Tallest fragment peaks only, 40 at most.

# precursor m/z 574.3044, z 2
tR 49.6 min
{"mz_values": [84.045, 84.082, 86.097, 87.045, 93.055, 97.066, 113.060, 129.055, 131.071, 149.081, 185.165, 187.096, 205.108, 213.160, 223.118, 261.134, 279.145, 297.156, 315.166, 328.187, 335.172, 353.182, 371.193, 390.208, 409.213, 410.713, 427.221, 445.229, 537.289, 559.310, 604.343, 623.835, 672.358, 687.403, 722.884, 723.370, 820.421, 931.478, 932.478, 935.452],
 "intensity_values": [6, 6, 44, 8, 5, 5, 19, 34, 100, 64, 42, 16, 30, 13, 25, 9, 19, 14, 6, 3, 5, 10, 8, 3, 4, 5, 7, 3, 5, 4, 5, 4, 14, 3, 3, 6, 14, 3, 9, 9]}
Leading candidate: LVDPWSTTTK (90%)
Elemental formula: C52H82N12O17 | Mass error: +1.9 ppm | Explained intensity: 27% | Cleavages seen: 4 of 9 | Protein's organism: Plasmodium falciparum | Observed mass: 1146.594 Da
Fragment matches: 84.08 [imm(K-NH3)] | 86.10 [imm(L/I)] | 185.17 [a2] | 213.16 [b2] | 328.19 [b3] | 353.18 [y6-H2O++] | 410.71 [y7++] | 537.29 [y5] | 723.37 [y6] | 820.42 [y7] | 935.45 [y8]

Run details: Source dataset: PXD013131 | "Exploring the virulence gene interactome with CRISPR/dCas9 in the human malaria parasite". Derived from Plasmodium falciparum 3D7. The study identifies proteins associated with var virulence gene regulatory elements in Plasmodium falciparum by targeting a tagged, catalytically inactive Cas9 to var promoters or introns, cross-linking, and immunoprecipitating chromatin for label-free proteomics. A non-targeted dCas9 strain served as background control, with replicate immunoprecipitations per strain. Recorded for this sample: strain: 3D7. Digestion of the proteins employed trypsin. Fragment spectra were generated by HCD and measured on Q Exactive HF-X.